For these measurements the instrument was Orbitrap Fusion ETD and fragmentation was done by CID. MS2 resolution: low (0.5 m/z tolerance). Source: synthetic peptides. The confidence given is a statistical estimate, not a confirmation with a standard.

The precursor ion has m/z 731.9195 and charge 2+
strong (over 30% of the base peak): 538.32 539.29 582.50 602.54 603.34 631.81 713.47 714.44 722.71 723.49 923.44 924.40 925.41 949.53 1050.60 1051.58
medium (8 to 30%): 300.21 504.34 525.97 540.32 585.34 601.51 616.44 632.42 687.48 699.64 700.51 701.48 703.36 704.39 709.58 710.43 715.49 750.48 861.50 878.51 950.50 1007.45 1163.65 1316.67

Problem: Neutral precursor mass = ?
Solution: Evaluating 2 × (m/z − 1.00728) gives 1461.824 Da.

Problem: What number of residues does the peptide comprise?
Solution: It contains 13 residues.

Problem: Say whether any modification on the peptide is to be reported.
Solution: Negative.

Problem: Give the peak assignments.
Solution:
504.34 y4
750.48 y6
878.51 y7
949.53 y8
1050.60 y9
525.97 y9 2+
1163.65 y10
582.50 y10 2+
631.81 y11 2+
300.21 b3
585.34 b6
713.47 b7
1316.67 b12
861.50 y7-NH3
687.48 y12-H2O 2+
722.71 prec-H2O 2+
950.50 y8 isotope
1051.58 y9 isotope

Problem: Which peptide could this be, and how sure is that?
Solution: AEVLTAQFVQKTK
Match confidence: secure
Next best: none found

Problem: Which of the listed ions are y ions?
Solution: y4, y6, y7, y8, y9, y10 and y11.

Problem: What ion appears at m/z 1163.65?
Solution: At m/z 1163.65 the ion is y10, which denotes the last 10 residues (LTAQFVQKTK), charge 1+.

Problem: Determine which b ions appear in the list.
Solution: b3, b6, b7 and b12.